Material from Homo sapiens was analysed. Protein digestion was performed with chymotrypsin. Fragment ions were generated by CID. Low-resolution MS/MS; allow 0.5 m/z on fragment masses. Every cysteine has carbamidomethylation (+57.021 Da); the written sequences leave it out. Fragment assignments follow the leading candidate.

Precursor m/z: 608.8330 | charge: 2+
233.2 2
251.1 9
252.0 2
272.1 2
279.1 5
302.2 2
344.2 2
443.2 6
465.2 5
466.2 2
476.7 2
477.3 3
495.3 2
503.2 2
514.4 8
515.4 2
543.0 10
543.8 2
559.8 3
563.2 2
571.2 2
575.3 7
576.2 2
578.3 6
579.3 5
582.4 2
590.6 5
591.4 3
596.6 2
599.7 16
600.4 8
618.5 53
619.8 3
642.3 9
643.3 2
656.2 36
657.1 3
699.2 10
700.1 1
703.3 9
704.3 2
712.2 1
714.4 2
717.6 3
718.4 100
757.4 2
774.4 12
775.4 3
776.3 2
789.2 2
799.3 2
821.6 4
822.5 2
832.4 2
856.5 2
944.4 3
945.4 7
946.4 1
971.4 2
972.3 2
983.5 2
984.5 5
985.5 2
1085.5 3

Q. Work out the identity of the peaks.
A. {"y2": 233.2, "b5": 514.4, "b5 13C": 515.4, "y5": 575.3, "y5 13C": 576.2, "p-H2O 2+": 599.7, "b7": 642.3, "b7 13C": 643.3, "y7": 703.3, "y7 13C": 704.3, "y8": 774.4, "y8 13C": 775.4, "b10": 984.5, "b10 13C": 985.5, "b11": 1085.5}

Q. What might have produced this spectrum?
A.
1. VFPVAGADVQTL, 99%

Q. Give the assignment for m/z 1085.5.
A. Ion: b11. m/z: 1085.5. Corresponds to the first 11 residues (VFPVAGADVQT), charge 1+.

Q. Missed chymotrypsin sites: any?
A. The peptide contains none.

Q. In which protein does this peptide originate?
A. Sulfhydryl oxidase 1 (QSOX1, O00391), residues 135 to 146.

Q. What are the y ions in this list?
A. y2, y5, y7 and y8.